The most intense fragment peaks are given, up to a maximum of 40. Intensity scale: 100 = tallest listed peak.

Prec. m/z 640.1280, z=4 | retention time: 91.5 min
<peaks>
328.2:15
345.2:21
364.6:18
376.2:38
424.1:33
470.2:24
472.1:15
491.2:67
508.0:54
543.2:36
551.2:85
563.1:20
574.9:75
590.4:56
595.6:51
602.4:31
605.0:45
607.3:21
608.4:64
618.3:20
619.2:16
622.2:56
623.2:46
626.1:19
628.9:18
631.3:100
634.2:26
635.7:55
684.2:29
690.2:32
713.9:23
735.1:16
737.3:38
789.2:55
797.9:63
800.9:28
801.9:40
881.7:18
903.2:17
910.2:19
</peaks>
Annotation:
622.2 y4
551.2 b8+++
684.2 b12+++
903.2 b10-H2O++
508.0 y3 or b7+++
635.7 precursor-H2O++++
Candidate: (tmt)-K(tmt)FK(tmt)PGYLEATLNWFR
ID confidence: 0.95
Also possible: none in contention
Modified residues: a TMT 6/10/11-plex tag on the N-terminus, a TMT 6/10/11-plex tag on K1 and a TMT 6/10/11-plex tag on K3
Monoisotopic mass: 2556.4825 Da
Precursor error: +0.1 ppm
Bond coverage: 3 of 14
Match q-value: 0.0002
Protein match: Inorganic pyrophosphatase 2, mitochondrial (Ppa2, Q91VM9)
Location: 220-234
Neutral mass: 2556.483 Da
Order not shown by the fragments: K1-E8, A9-L11, W13-R15

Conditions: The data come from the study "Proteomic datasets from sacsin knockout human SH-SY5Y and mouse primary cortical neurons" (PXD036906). Organism of origin: Mus musculus. Proteins were cut into peptides with trypsin. Spectra were acquired by CID fragmentation. Fragment m/z values are accurate only to about 0.5.